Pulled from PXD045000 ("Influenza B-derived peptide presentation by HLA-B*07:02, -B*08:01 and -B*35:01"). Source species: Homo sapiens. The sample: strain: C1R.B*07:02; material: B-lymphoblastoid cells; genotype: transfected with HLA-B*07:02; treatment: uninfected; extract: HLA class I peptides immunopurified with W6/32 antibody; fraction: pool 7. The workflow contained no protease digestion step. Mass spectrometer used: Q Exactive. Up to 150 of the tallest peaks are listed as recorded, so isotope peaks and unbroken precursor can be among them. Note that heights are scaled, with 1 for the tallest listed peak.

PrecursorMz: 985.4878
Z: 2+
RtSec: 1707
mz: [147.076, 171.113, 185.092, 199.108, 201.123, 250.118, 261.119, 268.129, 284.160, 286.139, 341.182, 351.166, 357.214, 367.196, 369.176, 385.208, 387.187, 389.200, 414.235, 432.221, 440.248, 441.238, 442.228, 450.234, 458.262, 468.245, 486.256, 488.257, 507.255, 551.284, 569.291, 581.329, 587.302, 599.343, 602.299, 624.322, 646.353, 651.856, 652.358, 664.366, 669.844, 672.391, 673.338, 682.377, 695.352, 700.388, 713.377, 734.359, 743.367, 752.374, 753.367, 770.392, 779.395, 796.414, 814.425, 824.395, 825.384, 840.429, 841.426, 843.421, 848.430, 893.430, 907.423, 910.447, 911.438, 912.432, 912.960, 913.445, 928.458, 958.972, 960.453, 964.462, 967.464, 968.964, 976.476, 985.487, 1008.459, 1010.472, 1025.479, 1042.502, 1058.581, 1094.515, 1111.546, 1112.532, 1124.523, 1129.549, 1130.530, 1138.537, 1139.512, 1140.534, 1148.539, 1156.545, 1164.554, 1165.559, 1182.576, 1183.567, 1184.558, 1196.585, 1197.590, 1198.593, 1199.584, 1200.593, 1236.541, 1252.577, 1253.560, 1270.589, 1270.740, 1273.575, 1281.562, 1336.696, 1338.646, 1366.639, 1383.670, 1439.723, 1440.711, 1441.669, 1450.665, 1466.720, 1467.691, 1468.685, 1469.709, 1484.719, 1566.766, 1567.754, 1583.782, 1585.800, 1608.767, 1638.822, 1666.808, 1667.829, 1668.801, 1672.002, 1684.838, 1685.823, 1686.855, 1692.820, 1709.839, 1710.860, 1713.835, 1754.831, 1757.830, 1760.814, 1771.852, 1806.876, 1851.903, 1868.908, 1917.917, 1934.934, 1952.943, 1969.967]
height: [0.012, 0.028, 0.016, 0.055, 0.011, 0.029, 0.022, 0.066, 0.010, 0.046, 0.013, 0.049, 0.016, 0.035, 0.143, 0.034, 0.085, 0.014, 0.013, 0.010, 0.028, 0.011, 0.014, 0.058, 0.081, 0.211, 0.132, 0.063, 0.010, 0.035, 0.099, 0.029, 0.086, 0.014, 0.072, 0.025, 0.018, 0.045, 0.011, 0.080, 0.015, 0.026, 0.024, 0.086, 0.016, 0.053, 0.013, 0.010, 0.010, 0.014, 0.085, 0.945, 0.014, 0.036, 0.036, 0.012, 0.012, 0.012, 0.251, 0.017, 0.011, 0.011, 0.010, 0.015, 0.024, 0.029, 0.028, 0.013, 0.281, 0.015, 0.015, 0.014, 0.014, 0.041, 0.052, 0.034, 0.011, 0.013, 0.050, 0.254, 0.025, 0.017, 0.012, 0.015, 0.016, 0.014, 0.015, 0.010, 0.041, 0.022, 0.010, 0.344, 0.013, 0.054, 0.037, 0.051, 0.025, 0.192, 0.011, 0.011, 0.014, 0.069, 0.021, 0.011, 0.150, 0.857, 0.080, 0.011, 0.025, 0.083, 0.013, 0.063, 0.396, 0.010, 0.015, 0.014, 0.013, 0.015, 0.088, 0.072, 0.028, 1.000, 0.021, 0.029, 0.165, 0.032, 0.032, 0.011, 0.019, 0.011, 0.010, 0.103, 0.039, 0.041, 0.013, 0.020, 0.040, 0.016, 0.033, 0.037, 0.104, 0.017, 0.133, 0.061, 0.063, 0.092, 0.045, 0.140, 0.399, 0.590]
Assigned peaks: 147.076 -> y1 +Q, 261.119 -> y2 +N, 488.257 -> y4 +RA, 602.299 -> y5 +N, 673.338 -> y6 +A, 770.392 -> y7 +P, 841.426 -> y8 +A, 1156.545 -> y11 +NNS, 1270.589 -> y12 +N, 1383.670 -> y13 +L, 1484.719 -> y14 +T, 1583.782 -> y15 +V, 1684.838 -> y16 +T, 1771.852 -> y17 +S, 1868.908 -> y18 +P, 199.108 -> b2 +TP, 286.139 -> b3 +S, 387.187 -> b4 +T, 486.256 -> b5 +V, 587.302 -> b6 +T, 700.388 -> b7 +L, 814.425 -> b8 +N, 1042.502 -> b10 +NN, 1129.549 -> b11 +S, 1200.593 -> b12 +A, 1638.822 -> b16, 1709.839 -> b17 +A, 753.367 -> y7-NH3, 824.395 -> y8-NH3, 1138.537 -> y11-H2O, 1139.512 -> y11-NH3, 1252.577 -> y12-H2O, 1253.560 -> y12-NH3, 1366.639 -> y13-NH3, 1466.720 -> y14-H2O, 1467.691 -> y14-NH3, 734.359 -> y14-NH3 2+, 1566.766 -> y15-NH3, 1666.808 -> y16-H2O, 1754.831 -> y17-NH3, 1851.903 -> y18-NH3, 268.129 -> b3-H2O, 369.176 -> b4-H2O, 468.245 -> b5-H2O, 569.291 -> b6-H2O, 682.377 -> b7-H2O, 796.414 -> b8-H2O, 911.438 -> b9-NH3, 1025.479 -> b10-NH3, 1111.546 -> b11-H2O, 1112.532 -> b11-NH3, 1182.576 -> b12-H2O, 1183.567 -> b12-NH3, 1692.820 -> b17-NH3, 1806.876 -> b18-NH3, 171.113 -> a2, 458.262 -> a5, 672.391 -> a7, 976.476 -> precursor-H2O 2+, 985.487 -> precursor 2+, 1969.967 -> precursor, 185.092 -> int(PS), 201.123 -> int(TV), 385.208 -> int(PSTV), 389.200 -> int(STVT), 599.343 -> int(PSTVTL), 624.322 -> int(PANRAN), 1468.685 -> y14-NH3 isotope
Putative peptide: TPSTVTLNNNSAPANRANQ, high
Chemical formula: C79H132N28O31; Monoisotopic mass: 1968.9613 Da; Error: -0.1 ppm; Explained intensity: 73%; Bond coverage: 17 of 18; Protein match: Kinase D-interacting substrate of 220 kDa (KIDINS220, Q9ULH0); Protein's organism: Homo sapiens; Residues whose order the peaks leave open: none